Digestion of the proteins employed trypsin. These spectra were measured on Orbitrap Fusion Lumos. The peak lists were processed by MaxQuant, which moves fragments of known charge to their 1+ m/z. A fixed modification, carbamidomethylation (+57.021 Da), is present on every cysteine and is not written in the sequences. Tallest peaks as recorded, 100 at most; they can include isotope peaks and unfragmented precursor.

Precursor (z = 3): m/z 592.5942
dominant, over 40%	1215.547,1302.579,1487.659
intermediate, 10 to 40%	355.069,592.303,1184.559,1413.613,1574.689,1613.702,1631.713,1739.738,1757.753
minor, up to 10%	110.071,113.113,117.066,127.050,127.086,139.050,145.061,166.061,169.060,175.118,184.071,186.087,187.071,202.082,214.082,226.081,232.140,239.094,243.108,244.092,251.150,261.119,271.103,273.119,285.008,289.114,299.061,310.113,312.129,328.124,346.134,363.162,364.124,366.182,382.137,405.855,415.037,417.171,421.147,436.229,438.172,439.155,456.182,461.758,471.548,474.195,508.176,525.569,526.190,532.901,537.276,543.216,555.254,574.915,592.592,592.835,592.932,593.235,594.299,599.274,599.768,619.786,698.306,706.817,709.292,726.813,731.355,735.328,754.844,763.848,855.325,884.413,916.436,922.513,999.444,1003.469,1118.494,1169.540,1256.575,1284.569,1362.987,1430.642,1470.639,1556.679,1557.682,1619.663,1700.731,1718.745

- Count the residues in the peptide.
  19 amino acid residues.

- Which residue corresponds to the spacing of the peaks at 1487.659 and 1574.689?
  Observed difference: 87.030. Matching residue: serine (S). Residue mass: 87.032.

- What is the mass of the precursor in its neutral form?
  The expression (m/z − 1.00728) × 3 evaluates to 1774.761 Da.

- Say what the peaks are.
  175.118: y_1
232.140: y_2
436.229: y_4
537.276: y_5
594.299: y_6
731.355: y_7
366.182: y_7^2
916.436: y_9
1003.469: y_10
1118.494: y_11
1215.547: y_12
1302.579: y_13
1430.642: y_14
1487.659: y_15
1574.689: y_16
525.569: y_16^3
1631.713: y_17
1718.745: y_18
145.061: b_2
202.082: b_3
289.114: b_4
346.134: b_5
474.195: b_6
599.274: y_12-H2O^2
599.768: y_12-NH3^2
1284.569: y_13-H2O
1413.613: y_14-NH3
706.817: y_14-H2O^2
1470.639: y_15-NH3
735.328: y_15-H2O^2
1556.679: y_16-H2O
1613.702: y_17-H2O
1700.731: y_18-H2O
127.050: b_2-H2O
184.071: b_3-H2O
271.103: b_4-H2O
328.124: b_5-H2O
456.182: b_6-H2O
543.216: b_7-H2O
117.066: a_2
261.119: a_4
592.592: prec^3
186.087: internal GQ
273.119: internal SGQ
110.071: imm. H
592.932: prec^3+i
1557.682: y_16-H2O+i

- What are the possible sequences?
  GSGSGQSPS(+27.99)SGQHGTGFGR 85%; other 15%